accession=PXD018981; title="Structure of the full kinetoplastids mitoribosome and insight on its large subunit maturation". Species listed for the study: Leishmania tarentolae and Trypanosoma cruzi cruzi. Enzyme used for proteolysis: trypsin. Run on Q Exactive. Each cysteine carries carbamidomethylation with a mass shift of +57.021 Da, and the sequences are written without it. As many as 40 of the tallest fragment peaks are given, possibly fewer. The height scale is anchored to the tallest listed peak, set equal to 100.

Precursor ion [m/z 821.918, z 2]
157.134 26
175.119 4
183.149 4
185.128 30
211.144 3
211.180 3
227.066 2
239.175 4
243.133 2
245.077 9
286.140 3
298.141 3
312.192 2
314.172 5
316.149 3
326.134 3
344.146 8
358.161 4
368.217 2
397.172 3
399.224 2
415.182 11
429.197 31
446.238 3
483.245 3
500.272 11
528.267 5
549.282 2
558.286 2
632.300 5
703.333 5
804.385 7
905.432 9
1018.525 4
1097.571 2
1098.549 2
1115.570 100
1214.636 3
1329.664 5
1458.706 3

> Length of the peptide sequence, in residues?
Residues: 16.

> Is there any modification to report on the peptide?
No, nothing to report.

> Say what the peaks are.
175.119 (y1); 446.238 (y4); 632.300 (y6); 703.333 (y7); 804.385 (y8); 905.432 (y9); 1018.525 (y10); 1115.570 (y11); 558.286 (y11²⁺); 1214.636 (y12); 1329.664 (y13); 1458.706 (y14); 185.128 (b2); 314.172 (b3); 429.197 (b4); 528.267 (b5); 1098.549 (y11-NH3); 549.282 (y11-H2O²⁺); 157.134 (a2); 500.272 (a5); 183.149 (PL-CO internal); 211.144 (PL internal); 227.066 (ED-H2O internal); 243.133 (IE internal); 245.077 (ED internal); 312.192 (PLT internal); 326.134 (EDV-H2O internal); 344.146 (EDV internal); 358.161 (IED internal)

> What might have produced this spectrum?
AIEDVPLTTAGEAAER (confidence 99%)